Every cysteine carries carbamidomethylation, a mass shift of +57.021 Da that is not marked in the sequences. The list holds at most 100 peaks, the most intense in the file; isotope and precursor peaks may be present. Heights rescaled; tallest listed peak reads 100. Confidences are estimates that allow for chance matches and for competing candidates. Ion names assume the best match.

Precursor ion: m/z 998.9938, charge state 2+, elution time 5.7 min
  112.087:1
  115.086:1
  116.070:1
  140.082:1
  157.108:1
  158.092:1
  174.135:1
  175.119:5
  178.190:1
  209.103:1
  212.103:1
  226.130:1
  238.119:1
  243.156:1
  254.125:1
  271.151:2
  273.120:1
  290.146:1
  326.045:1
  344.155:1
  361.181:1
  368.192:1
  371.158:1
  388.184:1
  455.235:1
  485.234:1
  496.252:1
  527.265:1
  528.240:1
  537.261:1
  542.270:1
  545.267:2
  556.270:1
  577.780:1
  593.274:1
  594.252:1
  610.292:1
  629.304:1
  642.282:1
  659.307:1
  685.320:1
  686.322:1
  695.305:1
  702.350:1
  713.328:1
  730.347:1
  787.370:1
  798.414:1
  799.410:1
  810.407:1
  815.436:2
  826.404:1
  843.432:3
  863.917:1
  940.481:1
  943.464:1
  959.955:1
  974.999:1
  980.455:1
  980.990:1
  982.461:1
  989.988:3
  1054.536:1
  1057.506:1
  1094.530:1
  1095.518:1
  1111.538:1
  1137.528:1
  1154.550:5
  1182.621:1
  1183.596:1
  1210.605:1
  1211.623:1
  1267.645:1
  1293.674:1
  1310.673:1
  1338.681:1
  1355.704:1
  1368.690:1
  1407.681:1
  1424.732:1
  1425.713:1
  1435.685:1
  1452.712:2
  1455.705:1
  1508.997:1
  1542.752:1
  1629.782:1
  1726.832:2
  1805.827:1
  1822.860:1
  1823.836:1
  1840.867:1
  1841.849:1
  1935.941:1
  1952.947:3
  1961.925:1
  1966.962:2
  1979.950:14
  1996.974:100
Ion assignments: 175.12: y1 +R, 290.15: y2 +D, 361.18: y3 +A, 545.27: y5 +PS, 659.31: y6 +N, 787.37: y7 +Q, 943.46: y9 +GV, 1057.51: y11 +GG, 1154.55: y12 +P, 577.78: y12++, 1267.65: y13 +L, 1368.69: y14 +T, 1455.71: y15 +S, 1542.75: y16 +S, 1629.78: y17 +S, 1726.83: y18 +P, 863.92: y18++, 1840.87: y19 +N, 271.15: b2 +RN, 455.24: b4 +PS, 542.27: b5 +S, 629.30: b6 +S, 730.35: b7 +T, 843.43: b8 +L, 940.48: b9 +P, 1054.54: b11 +GG, 1111.54: b12 +G, 1210.61: b13 +V, 1338.68: b14 +Q, 1452.71: b15 +N, 1822.86: b19, 157.11: y1-H2O, 158.09: y1-NH3, 273.12: y2-NH3, 344.16: y3-NH3, 528.24: y5-NH3, 642.28: y6-NH3, 982.46: y10-H2O, 1137.53: y12-NH3, 1823.84: y19-NH3, 254.13: b2-NH3, 826.40: b8-NH3, 1094.53: b12-NH3, 1435.69: b15-NH3, 1805.83: b19-NH3, 243.16: a2, 702.35: a7, 815.44: a8, 1182.62: a13, 1310.67: a14, 989.99: prec-H2O++, 1996.97: prec, 112.09: imm. R-NH3
Proposed peptide: RNPSSSTLPGGGVQNPSADR - 90%
Molecular formula: C80H133N29O31; Theoretical neutral mass: 1995.9722 Da; Mass error: +0.4 ppm; Intensity explained: 81%; Order not fixed by the main ion series: P16-S17

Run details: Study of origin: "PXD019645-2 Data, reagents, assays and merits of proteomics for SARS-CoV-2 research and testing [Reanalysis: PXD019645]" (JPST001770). Protease for the digest: trypsin. Data were collected on Orbitrap Fusion Lumos.